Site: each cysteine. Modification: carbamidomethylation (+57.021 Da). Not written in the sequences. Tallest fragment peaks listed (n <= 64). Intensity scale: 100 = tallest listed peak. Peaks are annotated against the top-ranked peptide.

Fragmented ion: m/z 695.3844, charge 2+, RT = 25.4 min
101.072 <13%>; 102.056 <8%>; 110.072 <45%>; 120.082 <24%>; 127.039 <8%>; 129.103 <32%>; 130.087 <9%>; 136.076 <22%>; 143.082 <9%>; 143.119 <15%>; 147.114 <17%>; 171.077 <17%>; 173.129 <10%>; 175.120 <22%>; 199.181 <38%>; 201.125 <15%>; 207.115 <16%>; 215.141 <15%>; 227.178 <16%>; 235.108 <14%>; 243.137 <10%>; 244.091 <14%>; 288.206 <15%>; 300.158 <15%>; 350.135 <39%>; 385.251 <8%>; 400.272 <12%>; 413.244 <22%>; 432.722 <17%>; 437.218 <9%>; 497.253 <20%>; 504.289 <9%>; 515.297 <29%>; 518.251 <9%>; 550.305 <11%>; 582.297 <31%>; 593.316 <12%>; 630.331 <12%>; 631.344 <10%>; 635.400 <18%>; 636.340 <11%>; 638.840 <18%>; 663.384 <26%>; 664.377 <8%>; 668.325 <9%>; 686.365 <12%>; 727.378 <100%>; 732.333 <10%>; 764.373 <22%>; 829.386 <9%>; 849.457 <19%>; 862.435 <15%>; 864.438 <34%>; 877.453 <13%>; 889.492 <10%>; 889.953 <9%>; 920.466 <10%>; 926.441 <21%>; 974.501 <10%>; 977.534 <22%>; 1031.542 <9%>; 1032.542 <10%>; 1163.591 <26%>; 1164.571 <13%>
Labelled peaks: 147.114 (y1) | 400.272 (y3) | 515.297 (y4) | 630.331 (y5) | 727.378 (y6) | 864.438 (y7) | 432.722 (y7^2) | 977.534 (y8) | 1163.591 (y10) | 582.297 (y10^2) | 638.840 (y11^2) | 227.178 (b2) | 413.244 (b4) | 663.384 (b6) | 129.103 (y1-18) | 130.087 (y1-17) | 199.181 (a2) | 215.141 (internal-EL-28) | 243.137 (internal-EL) | 300.158 (internal-IGE) | 437.218 (internal-GELH) | 102.056 (imm(E)) | 110.072 (imm(H))
Likeliest peptide: IIGELHPDDRPK, 99%
Modified residues: none
Molecular formula: C61H100N18O19
Theoretical neutral mass: 1388.7412 Da
Mass error: +9.4 ppm
Explained intensity: 50%
Bonds covered: 9 of 11
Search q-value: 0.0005
Organism: Homo sapiens
Neutral mass: 1388.754 Da
Cleavage: one end was not made by the enzyme
Stretches of unproven order: G3-E4, R10-P11

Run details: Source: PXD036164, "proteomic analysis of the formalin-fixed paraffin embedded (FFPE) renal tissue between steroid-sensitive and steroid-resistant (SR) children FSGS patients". Organism of origin: Homo sapiens. Sample details: material: kidney biopsy, formalin-fixed paraffin-embedded; clinical group: focal segmental glomerulosclerosis (children). Enzyme used for proteolysis: trypsin. MS2 spectra: HCD, acquired on Q Exactive HF.